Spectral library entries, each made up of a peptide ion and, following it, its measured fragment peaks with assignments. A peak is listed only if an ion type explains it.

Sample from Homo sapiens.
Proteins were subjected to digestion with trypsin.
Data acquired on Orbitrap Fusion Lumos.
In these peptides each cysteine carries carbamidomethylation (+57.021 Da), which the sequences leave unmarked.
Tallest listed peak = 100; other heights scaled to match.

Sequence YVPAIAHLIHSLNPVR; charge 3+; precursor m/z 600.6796
169.097 36 int. PA
175.119 26 y1
235.144 100 a2
263.139 16 b2
282.181 18 int. PAI
322.187 19 int. IAH
338.182 34 int. IHS
353.219 13 int. PAIA
371.237 17 y3
411.733 16 y7^2
435.272 12 int. IAHL
485.284 18 y4
490.278 20 int. PAIAH
513.304 56 y14^3
593.346 26 y10^2
598.366 13 y5
603.357 25 int. PAIAHL
628.865 25 y11^2
685.403 75 y6
720.926 36 y13^2
769.451 86 y14^2
822.457 61 y7
935.541 52 y8
1048.624 31 y9
1185.683 21 y10
P(correct): 99%

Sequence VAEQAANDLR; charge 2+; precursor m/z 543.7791
143.118 46 a2
171.113 59 b2
173.092 9 int. AE-28
175.119 14 y1
201.087 21 int. AE
240.098 28 int. EQ-18
258.109 11 int. EQ
288.203 54 y2
300.156 15 b3
311.136 16 int. AEQ-18
329.146 14 int. AEQ
385.202 11 y7-18^2
400.185 7 int. AEQA
403.230 11 y3
500.247 6 y4-17
517.273 30 y4
588.311 62 y5
642.320 6 y6-17
659.348 100 y6
770.380 23 y7-17
787.406 59 y7
898.435 10 y8-18
916.448 60 y8
987.483 33 y9
P(correct): 99%

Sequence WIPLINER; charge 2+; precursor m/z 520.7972
159.091 4 immonium W
175.118 7 y1
183.149 9 int. IP-28
211.144 7 int. IP
272.176 51 a2
300.171 5 b2
371.216 29 y6^2
401.178 2 y3-17
418.205 4 y3
531.289 18 y4
644.373 13 y5
741.426 100 y6
P(correct): 99%